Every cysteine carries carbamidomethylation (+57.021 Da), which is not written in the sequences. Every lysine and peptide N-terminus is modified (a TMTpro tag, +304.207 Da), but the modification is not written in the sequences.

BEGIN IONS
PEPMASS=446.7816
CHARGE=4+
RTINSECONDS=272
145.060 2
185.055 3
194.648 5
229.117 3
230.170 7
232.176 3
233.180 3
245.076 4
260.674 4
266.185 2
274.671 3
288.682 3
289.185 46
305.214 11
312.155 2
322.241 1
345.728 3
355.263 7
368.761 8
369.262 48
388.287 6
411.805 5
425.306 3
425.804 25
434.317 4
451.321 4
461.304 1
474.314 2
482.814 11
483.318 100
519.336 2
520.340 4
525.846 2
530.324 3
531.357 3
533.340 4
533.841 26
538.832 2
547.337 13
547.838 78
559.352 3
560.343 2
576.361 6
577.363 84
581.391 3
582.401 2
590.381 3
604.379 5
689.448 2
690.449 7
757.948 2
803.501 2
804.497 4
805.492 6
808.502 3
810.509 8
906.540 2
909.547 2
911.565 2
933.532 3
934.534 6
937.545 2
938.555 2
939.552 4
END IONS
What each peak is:
ion	m/z
y1	451.32
y2	520.34
y2^2	260.67
y3	577.36
y3^2	289.19
y4	690.45
y4^2	345.73
b1^2	369.26
b2^2	425.80
b3^2	483.32
b4^2	547.84
b5^2	604.38
y3-H2O	559.35
b3-H2O^2	474.31
b4-H2O^2	538.83
internal LD	229.12
internal DE	245.08
intact tag	305.21
Sequences that fit: {"KLDELGS[-18.0106]K": "high, 90%"}
Calculated monoisotopic mass: 1783.1025 Da
Backbone bonds with an ion: 7 of 7
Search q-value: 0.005
Protein's organism: Homo sapiens
Precursor neutral mass: 1783.097 Da

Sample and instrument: This sample is of Homo sapiens origin. Sample conditions: run type: fraction series; material: spinal cord tissue; extract: high-pH reversed-phase peptide fraction; fraction: 06. The protein sample was treated with trypsin for digestion. Spectra from Orbitrap Astral, fragmentation method HCD.